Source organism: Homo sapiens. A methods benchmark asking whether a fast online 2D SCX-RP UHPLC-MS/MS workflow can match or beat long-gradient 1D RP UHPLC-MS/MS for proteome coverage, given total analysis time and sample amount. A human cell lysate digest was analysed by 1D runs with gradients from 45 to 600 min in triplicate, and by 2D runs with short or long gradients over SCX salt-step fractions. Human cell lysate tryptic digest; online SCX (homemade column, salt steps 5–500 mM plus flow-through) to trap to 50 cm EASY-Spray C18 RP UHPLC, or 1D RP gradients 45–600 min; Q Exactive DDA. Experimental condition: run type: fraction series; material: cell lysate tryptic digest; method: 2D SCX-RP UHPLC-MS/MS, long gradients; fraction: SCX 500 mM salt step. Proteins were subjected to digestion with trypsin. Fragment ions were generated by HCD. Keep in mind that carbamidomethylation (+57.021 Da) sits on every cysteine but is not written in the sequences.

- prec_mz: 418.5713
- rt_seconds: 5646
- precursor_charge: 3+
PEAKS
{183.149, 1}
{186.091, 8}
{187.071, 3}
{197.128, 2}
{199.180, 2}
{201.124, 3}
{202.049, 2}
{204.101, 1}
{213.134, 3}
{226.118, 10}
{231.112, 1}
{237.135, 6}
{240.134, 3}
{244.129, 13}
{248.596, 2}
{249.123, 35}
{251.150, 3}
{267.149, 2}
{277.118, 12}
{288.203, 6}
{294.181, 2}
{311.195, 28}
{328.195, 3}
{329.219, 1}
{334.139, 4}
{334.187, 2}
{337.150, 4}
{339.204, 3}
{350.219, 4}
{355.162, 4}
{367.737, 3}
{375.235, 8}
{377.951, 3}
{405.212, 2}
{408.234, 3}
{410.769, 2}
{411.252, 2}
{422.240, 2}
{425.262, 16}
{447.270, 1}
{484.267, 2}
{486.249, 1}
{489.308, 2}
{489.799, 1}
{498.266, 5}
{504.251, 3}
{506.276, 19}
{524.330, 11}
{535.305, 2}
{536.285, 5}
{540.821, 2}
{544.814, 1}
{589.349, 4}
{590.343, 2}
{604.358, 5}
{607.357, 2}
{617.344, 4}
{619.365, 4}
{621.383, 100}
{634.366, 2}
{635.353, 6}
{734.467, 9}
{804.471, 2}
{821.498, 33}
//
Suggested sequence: FQ[+0.9840]GVSLPVHLR, 0.99
Mods: deamidation on Q2
Elemental formula: C58H92N16O15
Precursor error: -0.6 ppm
Matched intensity: 72%
Protein match: Large ribosomal subunit protein mL39 (MRPL39, Q9NYK5)
Organism: Homo sapiens
Precursor neutral mass: 1252.692 Da
Peak annotations:
y2 +LR: 288.20
y3 +H: 425.26
y3^2: 213.13
y4 +V: 524.33
y5 +P: 621.38
y5^2: 311.20
y6 +L: 734.47
y6^2: 367.74
y7 +S: 821.50
y7^2: 411.25
b2 +FQ[+0.9840]: 277.12
b3 +G: 334.14
y3-NH3: 408.23
y5-NH3: 604.36
y7-NH3: 804.47
y10-H2O^2: 544.81
a2: 249.12
internal Q[+0.9840]G: 187.07
internal PV: 197.13
internal SL: 201.12
internal GVS-H2O: 226.12
internal VH: 237.14
internal GVS: 244.13
internal HL: 251.15
internal PVH: 334.19
internal VHL: 350.22
internal LPVH: 447.27